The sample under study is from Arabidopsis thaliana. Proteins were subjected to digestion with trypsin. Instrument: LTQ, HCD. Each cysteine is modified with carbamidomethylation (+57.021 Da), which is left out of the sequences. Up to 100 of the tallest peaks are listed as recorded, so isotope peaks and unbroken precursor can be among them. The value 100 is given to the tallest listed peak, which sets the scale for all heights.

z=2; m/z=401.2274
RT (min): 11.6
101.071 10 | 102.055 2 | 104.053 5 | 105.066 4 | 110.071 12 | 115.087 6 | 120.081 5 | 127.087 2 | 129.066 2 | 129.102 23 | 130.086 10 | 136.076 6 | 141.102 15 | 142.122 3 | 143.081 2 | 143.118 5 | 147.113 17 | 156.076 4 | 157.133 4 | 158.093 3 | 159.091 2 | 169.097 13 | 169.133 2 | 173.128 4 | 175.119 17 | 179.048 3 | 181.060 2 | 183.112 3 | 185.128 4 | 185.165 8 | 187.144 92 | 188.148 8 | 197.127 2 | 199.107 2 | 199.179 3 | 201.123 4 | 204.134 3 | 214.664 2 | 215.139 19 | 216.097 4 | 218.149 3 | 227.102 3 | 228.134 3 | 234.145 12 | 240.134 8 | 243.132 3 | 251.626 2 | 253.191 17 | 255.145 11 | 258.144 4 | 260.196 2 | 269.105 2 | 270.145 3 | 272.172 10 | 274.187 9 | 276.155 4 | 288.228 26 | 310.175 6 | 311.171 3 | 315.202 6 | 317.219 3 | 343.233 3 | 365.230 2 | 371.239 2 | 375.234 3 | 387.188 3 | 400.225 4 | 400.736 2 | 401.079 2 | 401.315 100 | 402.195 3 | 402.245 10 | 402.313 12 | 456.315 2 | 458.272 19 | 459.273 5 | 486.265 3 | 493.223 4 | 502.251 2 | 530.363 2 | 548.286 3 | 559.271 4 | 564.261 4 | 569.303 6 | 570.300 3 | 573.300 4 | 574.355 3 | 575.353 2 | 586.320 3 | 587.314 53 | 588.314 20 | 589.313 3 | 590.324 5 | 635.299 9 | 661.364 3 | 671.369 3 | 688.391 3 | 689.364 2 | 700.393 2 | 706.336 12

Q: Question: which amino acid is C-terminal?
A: The residue is arginine (R).

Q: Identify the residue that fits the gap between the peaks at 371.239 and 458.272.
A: Here the gap is 87.033, a match for serine (S) with its residue mass of 87.032.

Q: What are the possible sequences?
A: TLESVPR, probability 0.99

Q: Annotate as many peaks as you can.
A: y1 = 175.119, y2 = 272.172, y3 = 371.239, y4 = 458.272, y5 = 587.314, y6 = 700.393, b2 = 215.139, y1-NH3 = 158.093, y2-NH3 = 255.145, y5-H2O = 569.303, b2-H2O = 197.127, a2 = 187.144, imm(E) = 102.055, a2 13C = 188.148, y4 13C = 459.273, y5 13C = 588.314, y5 13C2 = 589.313

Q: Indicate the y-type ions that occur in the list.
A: y1, y2, y3, y4, y5 and y6.